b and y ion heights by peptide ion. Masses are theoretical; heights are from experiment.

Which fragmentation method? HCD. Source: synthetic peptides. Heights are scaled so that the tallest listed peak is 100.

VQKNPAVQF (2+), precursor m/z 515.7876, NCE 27
```text
• 166.0863 -> 67 = y1
• 228.1343 -> 67 = b2
• 294.1448 -> 67 = y2
• 433.2481 -> 33 = b8 2+
• 638.3621 -> 67 = b6
• 737.4304 -> 100 = b7
• 803.4410 -> 100 = y7
```

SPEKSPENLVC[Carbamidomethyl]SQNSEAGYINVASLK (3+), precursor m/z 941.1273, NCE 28
```text
• 147.1128 -> 21 = y1
• 185.0921 -> 21 = b2
• 260.1969 -> 8 = y2
• 314.1347 -> 21 = b3
• 347.2289 -> 42 = y3
• 418.2660 -> 54 = y4
• 435.2036 -> 12 = b8 2+
• 442.2296 -> 29 = b4
• 491.7456 -> 38 = b9 2+
• 517.3344 -> 21 = y5
• 529.2617 -> 29 = b5
• 541.2798 -> 29 = b10 2+
• 631.3774 -> 50 = y6
• 728.8405 -> 8 = b13 2+
• 744.4614 -> 50 = y7
• 755.3570 -> 17 = b7
• 829.3779 -> 12 = b15 2+
• 869.4000 -> 33 = b8
• 907.5247 -> 25 = y8
• 920.4489 -> 25 = y17 2+
• 964.5462 -> 100 = y9
• 982.4840 -> 50 = b9
• 1035.5834 -> 88 = y10
• 1081.5524 -> 58 = b10
• 1164.6259 -> 50 = y11
• 1241.5830 -> 21 = b11
• 1251.6580 -> 42 = y12
• 1254.6235 -> 8 = y23 2+
• 1328.6151 -> 12 = b12
• 1365.7009 -> 38 = y13
• 1367.6713 -> 8 = y25 2+
• 1580.7915 -> 17 = y15
• 1740.8221 -> 12 = y16
```

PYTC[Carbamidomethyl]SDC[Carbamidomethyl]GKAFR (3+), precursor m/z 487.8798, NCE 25
```text
• 175.1190 -> 2 = y1
• 261.1234 -> 14 = b2
• 322.1874 -> 2 = y2
• 362.1711 -> 3 = b3
• 369.6894 -> 16 = y6 2+
• 393.2245 -> 8 = y3
• 427.2029 -> 1 = y7 2+
• 470.7189 -> 5 = y8 2+
• 521.3195 -> 1 = y4
• 522.2017 -> 1 = b4
• 550.7343 -> 22 = y9 2+
• 578.3409 -> 5 = y5
• 601.2581 -> 100 = y10 2+
• 682.7897 -> 55 = y11 2+
• 724.2607 -> 5 = b6
• 738.3716 -> 4 = y6
• 853.3985 -> 3 = y7
• 940.4305 -> 6 = y8
• 1100.4612 -> 2 = y9
```

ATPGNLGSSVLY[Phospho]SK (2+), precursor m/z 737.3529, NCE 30
```text
• 147.1128 -> 2 = y1
• 173.0921 -> 4 = b2
• 234.1448 -> 7 = y2
• 477.1745 -> 14 = y3
• 554.2933 -> 1 = b6
• 590.2585 -> 11 = y4
• 611.3148 -> 2 = b7
• 651.3105 -> 100 = y12 2+
• 689.3270 -> 4 = y5
• 701.8344 -> 3 = y13 2+
• 776.3590 -> 8 = y6
• 863.3911 -> 8 = y7
• 920.4125 -> 34 = y8
• 1033.4966 -> 9 = y9
• 1147.5394 -> 4 = y10
• 1204.5609 -> 8 = y11
• 1301.6138 -> 7 = y12
```

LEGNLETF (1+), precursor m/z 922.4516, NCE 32
```text
• 166.0863 -> 16 = y1
• 243.1339 -> 99 = b2
• 267.1339 -> 28 = y2
• 300.1554 -> 16 = b3
• 414.1983 -> 100 = b4
• 527.2824 -> 46 = b5
• 656.3250 -> 15 = b6
```

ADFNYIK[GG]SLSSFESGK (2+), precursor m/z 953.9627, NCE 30
```text
• 147.1128 -> 6 = y1
• 187.0713 -> 3 = b2
• 204.1343 -> 10 = y2
• 291.1663 -> 30 = y3
• 334.1397 -> 10 = b3
• 420.2089 -> 15 = y4
• 448.1827 -> 28 = b4
• 567.2773 -> 17 = y5
• 592.3013 -> 10 = y10 2+
• 611.2460 -> 43 = b5
• 648.8433 -> 11 = y11 2+
• 654.3093 -> 27 = y6
• 724.3301 -> 12 = b6
• 730.3750 -> 12 = y12 2+
• 741.3414 -> 50 = y7
• 787.3965 -> 7 = y13 2+
• 852.3992 -> 7 = b14 2+
• 854.4254 -> 24 = y8
• 860.9307 -> 8 = y14 2+
• 941.4575 -> 96 = y9
• 966.4680 -> 13 = b7
• 1166.5841 -> 4 = b9
• 1183.5953 -> 100 = y10
• 1296.6794 -> 47 = y11
• 1340.6481 -> 3 = b11
• 1459.7427 -> 20 = y12
```

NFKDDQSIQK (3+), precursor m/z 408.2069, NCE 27
```text
• 147.1128 -> 38 = y1
• 194.6314 -> 5 = y3 2+
• 238.1474 -> 8 = y4 2+
• 262.1186 -> 5 = b2
• 275.1714 -> 50 = y2
• 310.6374 -> 3 = b5 2+
• 388.2554 -> 49 = y3
• 475.2875 -> 100 = y4
• 481.2511 -> 34 = y8 2+
• 505.2405 -> 4 = b4
• 554.7853 -> 34 = y9 2+
• 603.3461 -> 7 = y5
• 620.2675 -> 11 = b5
• 718.3730 -> 9 = y6
• 748.3260 -> 4 = b6
• 833.4000 -> 28 = y7
• 835.3581 -> 5 = b7
```

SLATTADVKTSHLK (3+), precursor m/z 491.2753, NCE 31
```text
• 147.1128 -> 8 = y1
• 201.1234 -> 36 = b2
• 260.1969 -> 7 = y2
• 272.1605 -> 4 = b3
• 397.2558 -> 2 = y3
• 406.7531 -> 7 = y7 2+
• 464.2665 -> 4 = y8 2+
• 484.2878 -> 3 = y4
• 499.7851 -> 10 = y9 2+
• 550.3090 -> 26 = y10 2+
• 585.3355 -> 11 = y5
• 600.8328 -> 33 = y11 2+
• 636.3513 -> 100 = y12 2+
• 692.8934 -> 2 = y13 2+
• 713.4304 -> 12 = y6
• 812.4988 -> 8 = y7
• 927.5258 -> 10 = y8
• 998.5629 -> 7 = y9
• 1099.6106 -> 6 = y10
```

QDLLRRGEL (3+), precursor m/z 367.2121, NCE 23
```text
• 132.1019 -> 22 = y1
• 315.6877 -> 33 = y5 2+
• 372.2298 -> 84 = y6 2+
• 428.7718 -> 79 = y7 2+
• 484.7672 -> 12 = b8 2+
• 486.2853 -> 100 = y8 2+
```

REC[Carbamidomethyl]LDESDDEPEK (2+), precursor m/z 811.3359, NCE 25
```text
• 147.1128 -> 21 = y1
• 276.1554 -> 5 = y2
• 286.1510 -> 5 = b2
• 373.2082 -> 92 = y3
• 502.2508 -> 63 = y4
• 559.2657 -> 6 = b4
• 617.2777 -> 26 = y5
• 674.2927 -> 38 = b5
• 738.2832 -> 4 = b12 2+
• 803.3352 -> 26 = b6
• 819.3367 -> 9 = y7
• 948.3793 -> 28 = y8
• 1005.3942 -> 42 = b8
• 1120.4211 -> 83 = b9
• 1249.4637 -> 100 = b10
• 1475.5591 -> 22 = b12
```

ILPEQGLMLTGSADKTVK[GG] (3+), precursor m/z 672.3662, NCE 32
```text
• 131.0815 -> 4 = y1 2+
• 227.1754 -> 58 = b2
• 261.1557 -> 87 = y1
• 360.2242 -> 27 = y2
• 431.7351 -> 9 = y7 2+
• 460.2458 -> 6 = y8 2+
• 461.2718 -> 20 = y3
• 510.7697 -> 11 = y9 2+
• 589.3668 -> 25 = y4
• 704.3937 -> 44 = y5
• 751.4349 -> 19 = b7
• 775.4308 -> 38 = y6
• 846.4352 -> 5 = y15 2+
• 862.4629 -> 46 = y7
• 882.4753 -> 14 = b8
• 894.9617 -> 66 = y16 2+
• 919.4843 -> 100 = y8
• 995.5594 -> 7 = b9
• 1020.5320 -> 88 = y9
• 1133.6161 -> 34 = y10
• 1264.6566 -> 29 = y11
• 1434.7621 -> 7 = y13
```

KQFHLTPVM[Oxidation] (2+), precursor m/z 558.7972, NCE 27
```text
• 166.0532 -> 77 = y1
• 257.1608 -> 2 = b2
• 265.1216 -> 12 = y2
• 362.1744 -> 100 = y3
• 378.2136 -> 6 = b6 2+
• 404.2292 -> 7 = b3
• 426.7400 -> 12 = b7 2+
• 430.7204 -> 2 = y7 2+
• 463.2221 -> 27 = y4
• 476.2742 -> 24 = b8 2+
• 541.2881 -> 19 = b4
• 576.3062 -> 3 = y5
• 654.3722 -> 27 = b5
• 713.3651 -> 7 = y6
• 755.4199 -> 65 = b6
• 852.4727 -> 3 = b7
• 860.4335 -> 6 = y7
• 951.5411 -> 39 = b8
• 988.4921 -> 4 = y8
```

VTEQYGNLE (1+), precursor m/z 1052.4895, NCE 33
```text
• 201.1234 -> 70 = b2
• 261.1445 -> 31 = y2
• 330.1660 -> 32 = b3
• 458.2245 -> 100 = b4
• 595.2722 -> 34 = y5
• 621.2878 -> 37 = b5
• 678.3093 -> 26 = b6
• 792.3522 -> 28 = b7
• 905.4363 -> 43 = b8
```